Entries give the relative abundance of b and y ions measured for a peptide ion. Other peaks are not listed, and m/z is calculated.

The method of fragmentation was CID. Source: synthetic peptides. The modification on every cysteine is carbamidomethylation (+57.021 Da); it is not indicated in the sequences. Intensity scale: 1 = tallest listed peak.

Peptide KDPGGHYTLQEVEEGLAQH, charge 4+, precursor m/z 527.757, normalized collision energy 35
156.077, 0.074 "y1"
171.095, 0.013 "b3++"
178.090, 0.001 "y3++"
198.099, 0.005 "b6+++"
228.116, 0.003 "b5++"
234.632, 0.024 "y4++"
244.129, 0.012 "b2"
252.454, 0.003 "b7+++"
263.143, 0.030 "y5++"
284.135, 0.073 "y2"
286.136, 0.009 "b8+++"
327.664, 0.056 "y6++"
341.182, 0.008 "b3"
355.172, 0.323 "y3"
366.517, 0.038 "b10+++"
378.177, 0.002 "b7++"
392.185, 0.099 "y7++"
398.203, 0.005 "b4"
409.532, 0.139 "b11+++"
428.701, 0.016 "b8++"
441.719, 0.079 "y8++"
442.554, 0.453 "b12+++"
455.225, 0.013 "b5"
468.257, 0.196 "y4"
485.243, 0.184 "b9++"
485.569, 0.184 "b13+++"
506.241, 0.056 "y9++"
547.590, 0.359 "b15+++"
549.272, 0.115 "b10++"
551.934, 0.020 "y14+++"
570.270, 0.011 "y10++"
570.941, 0.009 "y15+++"
589.948, 0.009 "y16+++"
592.284, 0.022 "b6"
608.964, 0.214 "b17+++"
613.794, 0.582 "b11++"
622.299, 0.035 "y17+++"
626.812, 0.020 "y11++"
654.321, 0.355 "y6"
660.641, 0.005 "y18+++"
663.328, 1.000 "b12++"
677.336, 0.015 "y12++"
727.849, 0.653 "b13++"
758.868, 0.001 "y13++"
783.363, 0.289 "y7"
792.370, 0.049 "b14++"
820.881, 0.420 "b15++"
827.397, 0.017 "y14++"
877.423, 0.045 "b16++"
882.432, 0.019 "y8"
884.418, 0.002 "y16++"
912.942, 0.001 "b17++"
969.479, 0.003 "b9"
1011.474, 0.003 "y9"
1097.537, 0.001 "b10"
1226.580, 0.001 "b11"
1252.617, 0.001 "y11"
1325.648, 0.001 "b12"

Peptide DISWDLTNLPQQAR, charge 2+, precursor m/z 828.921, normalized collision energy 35
246.156, 0.019 "y2"
316.150, 0.052 "b3"
374.215, 0.042 "y3"
464.254, 0.010 "y8++"
502.230, 0.028 "b4"
502.273, 0.028 "y4"
578.309, 0.009 "y10++"
599.326, 1.000 "y5"
617.257, 0.027 "b5"
671.349, 0.033 "y11++"
712.410, 0.249 "y6"
714.865, 0.086 "y12++"
730.341, 0.053 "b6"
771.407, 0.050 "y13++"
826.453, 0.001 "y7"
927.501, 0.188 "y8"
945.431, 0.090 "b8"
1040.585, 0.170 "y9"
1058.515, 0.556 "b9"
1155.568, 0.081 "b10"
1155.612, 0.081 "y10"
1283.627, 0.027 "b11"
1341.691, 0.017 "y11"
1411.685, 0.027 "b12"
1428.723, 0.009 "y12"
1482.722, 0.064 "b13"

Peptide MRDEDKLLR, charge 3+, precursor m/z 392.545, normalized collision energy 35
144.578, 0.003 "b2++"
175.119, 0.184 "y1"
201.147, 0.104 "y3++"
202.092, 0.004 "b3++"
265.195, 0.324 "y4++"
266.613, 0.047 "b4++"
288.149, 0.590 "b2"
288.203, 0.590 "y2"
322.708, 1.000 "y5++"
324.126, 0.062 "b5++"
388.174, 0.003 "b6++"
401.287, 0.812 "y3"
403.176, 0.487 "b3"
444.716, 0.172 "b7++"
444.743, 0.172 "y7++"
501.258, 0.066 "b8++"
522.793, 0.025 "y8++"
529.382, 0.062 "y4"
532.218, 0.635 "b4"
644.409, 0.034 "y5"
647.245, 0.392 "b5"
773.452, 0.001 "y6"
775.340, 0.080 "b6"
888.424, 0.004 "b7"
888.479, 0.004 "y7"
1001.508, 0.001 "b8"

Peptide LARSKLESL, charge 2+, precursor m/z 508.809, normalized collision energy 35
185.128, 0.018 "b2"
219.134, 0.208 "y2"
278.682, 0.014 "b5++"
295.181, 0.004 "y5++"
335.224, 0.109 "b6++"
338.697, 0.007 "y6++"
341.230, 0.091 "b3"
348.177, 0.029 "y3"
399.745, 0.423 "b7++"
416.748, 0.045 "y7++"
428.262, 0.040 "b4"
443.261, 0.825 "b8++"
452.267, 1.000 "y8++"
461.261, 0.021 "y4"
556.357, 0.313 "b5"
589.356, 0.015 "y5"
669.441, 0.315 "b6"
676.388, 0.049 "y6"
798.483, 0.449 "b7"
832.489, 0.034 "y7"
885.515, 0.031 "b8"
903.526, 0.035 "y8"

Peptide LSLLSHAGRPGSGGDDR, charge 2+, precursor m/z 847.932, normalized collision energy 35
290.146, 0.397 "y2"
314.207, 0.019 "b3"
390.224, 0.012 "b8++"
405.173, 0.027 "y3"
427.292, 0.180 "b4"
458.715, 0.028 "y9++"
462.194, 0.023 "y4"
468.275, 0.011 "b9++"
487.226, 0.007 "y10++"
519.216, 0.044 "y5"
522.745, 0.011 "y11++"
545.312, 0.020 "b11++"
591.274, 0.050 "y12++"
606.248, 0.025 "y6"
617.339, 0.032 "b13++"
634.790, 0.026 "y13++"
651.382, 0.060 "b6"
663.269, 0.018 "y7"
691.332, 0.045 "y14++"
703.363, 0.036 "b15++"
722.420, 0.056 "b7"
760.322, 0.340 "y8"
779.441, 0.040 "b8"
791.390, 0.054 "y16++"
916.423, 0.006 "y9"
935.542, 0.227 "b9"
973.445, 0.020 "y10"
1032.595, 0.010 "b10"
1044.482, 0.020 "y11"
1089.616, 0.026 "b11"
1176.648, 0.012 "b12"
1181.541, 0.002 "y12"
1233.670, 0.021 "b13"
1268.573, 0.264 "y13"
1290.691, 0.010 "b14"
1381.657, 0.026 "y14"
1405.718, 1.000 "b15"
1520.745, 0.569 "b16"

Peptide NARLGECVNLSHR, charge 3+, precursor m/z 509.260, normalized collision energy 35
175.119, 0.137 "y1"
186.087, 0.028 "b2"
200.109, 0.048 "y3++"
228.140, 0.031 "b4++"
256.651, 0.051 "y4++"
312.178, 0.127 "y2"
313.672, 0.126 "y5++"
321.172, 0.050 "b6++"
342.188, 0.135 "b3"
363.206, 0.089 "y6++"
399.210, 0.763 "y3"
401.187, 0.338 "b7++"
443.222, 0.236 "y7++"
450.721, 0.202 "b8++"
455.272, 0.125 "b4"
507.743, 0.004 "y8++"
512.294, 0.033 "y4"
536.254, 0.039 "y9++"
564.285, 0.241 "b10++"
592.796, 0.070 "y10++"
607.801, 0.043 "b11++"
626.337, 1.000 "y5"
641.337, 0.425 "b6"
670.846, 0.115 "y11++"
676.330, 0.157 "b12++"
706.365, 0.072 "y12++"
725.405, 0.166 "y6"
801.367, 0.371 "b7"
885.436, 0.029 "y7"
900.436, 0.167 "b8"
1014.479, 0.100 "y8"
1127.563, 0.004 "b10"
1214.595, 0.011 "b11"

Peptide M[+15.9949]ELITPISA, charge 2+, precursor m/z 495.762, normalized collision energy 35
177.087, 0.355 "y2"
277.085, 0.055 "b2"
290.171, 0.014 "y3"
387.224, 0.436 "y4"
390.169, 0.198 "b3"
488.271, 0.270 "y5"
503.253, 0.171 "b4"
601.356, 0.042 "y6"
604.301, 0.446 "b5"
701.354, 0.021 "b6"
714.440, 0.051 "y7"
814.438, 1.000 "b7"
843.482, 0.015 "y8"
901.470, 0.065 "b8"

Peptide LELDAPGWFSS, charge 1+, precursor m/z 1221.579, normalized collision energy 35
526.230, 0.010 "y4"
542.282, 0.005 "b5"
583.251, 0.036 "y5"
639.335, 0.012 "b6"
680.304, 1.000 "y6"
696.356, 0.117 "b7"
751.341, 0.219 "y7"
866.368, 0.057 "y8"
882.436, 0.305 "b8"
979.452, 0.081 "y9"
1029.504, 0.322 "b9"
1108.495, 0.012 "y10"
1116.536, 0.224 "b10"

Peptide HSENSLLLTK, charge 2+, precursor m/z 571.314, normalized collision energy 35
225.098, 0.287 "b2"
248.160, 0.357 "y2"
278.112, 0.006 "b5++"
294.210, 0.007 "y5++"
354.141, 0.053 "b3"
361.245, 0.266 "y3"
391.196, 0.058 "b7++"
394.747, 0.003 "y7++"
447.738, 0.031 "b8++"
459.269, 0.013 "y8++"
468.184, 0.054 "b4"
474.329, 0.189 "y4"
498.261, 0.174 "b9++"
502.785, 0.017 "y9++"
555.216, 0.064 "b5"
587.413, 0.057 "y5"
668.300, 0.222 "b6"
674.445, 0.096 "y6"
781.384, 0.502 "b7"
788.488, 0.283 "y7"
894.468, 0.555 "b8"
917.530, 0.656 "y8"
995.516, 0.260 "b9"
1004.562, 1.000 "y9"